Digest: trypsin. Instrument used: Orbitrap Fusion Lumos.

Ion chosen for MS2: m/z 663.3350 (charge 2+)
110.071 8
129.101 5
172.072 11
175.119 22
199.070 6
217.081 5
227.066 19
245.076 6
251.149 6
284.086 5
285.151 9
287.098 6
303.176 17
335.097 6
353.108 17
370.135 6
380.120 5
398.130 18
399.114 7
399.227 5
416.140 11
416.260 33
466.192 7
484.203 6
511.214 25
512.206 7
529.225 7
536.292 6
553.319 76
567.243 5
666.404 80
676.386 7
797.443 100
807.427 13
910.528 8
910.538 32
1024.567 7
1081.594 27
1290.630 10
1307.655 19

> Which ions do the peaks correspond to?
175.119,y1
303.176,y2
416.260,y3
553.319,y4
666.404,y5
797.443,y6
399.227,y6++
910.528,y7
1024.567,y8
1081.594,y9
245.076,b2
416.140,b4
529.225,b5
536.292,y4-NH3
227.066,b2-H2O
284.086,b3-H2O
398.130,b4-H2O
399.114,b4-NH3
511.214,b5-H2O
217.081,a2
172.072,internal-GN
251.149,internal-LH
287.098,internal-DGN
110.071,immonium H

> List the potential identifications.
EDGNLMLHLQR - 0.99

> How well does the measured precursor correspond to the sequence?
-0.2 ppm, based on a calculated m/z of 663.3352.